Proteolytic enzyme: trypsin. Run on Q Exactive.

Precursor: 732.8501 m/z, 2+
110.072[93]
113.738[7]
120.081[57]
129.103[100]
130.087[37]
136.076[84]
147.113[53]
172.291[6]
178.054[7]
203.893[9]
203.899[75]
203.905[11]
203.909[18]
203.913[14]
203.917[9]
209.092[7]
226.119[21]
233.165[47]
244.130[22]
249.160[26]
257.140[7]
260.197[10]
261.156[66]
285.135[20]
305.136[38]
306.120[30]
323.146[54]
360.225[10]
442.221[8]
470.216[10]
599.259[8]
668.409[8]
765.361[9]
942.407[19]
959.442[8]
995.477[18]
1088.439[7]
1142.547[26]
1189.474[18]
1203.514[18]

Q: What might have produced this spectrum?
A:
* ANHFETQNYVNK (prob. 99%)

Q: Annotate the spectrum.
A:
mz,ion
147.113,y1
261.156,y2
360.225,y3
995.477,y8
1142.547,y9
323.146,b3
470.216,b4
599.259,b5
942.407,b8
129.103,y1-18
130.087,y1-17
244.130,y2-17
305.136,b3-18
306.120,b3-17
1088.439,b9-17
442.221,a4
257.140,internal HF-28
285.135,internal HF
110.072,H immonium
120.081,F immonium
136.076,Y immonium

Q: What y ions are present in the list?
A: y1, y2, y3, y8 and y9.

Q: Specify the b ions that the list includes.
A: b3, b4, b5 and b8.

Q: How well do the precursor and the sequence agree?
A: m/z (calc) = 732.8469; error = +4.3 ppm.

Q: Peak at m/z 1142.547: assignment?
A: m/z 1142.547, ion y9, the last 9 residues (FETQNYVNK), charge 1+.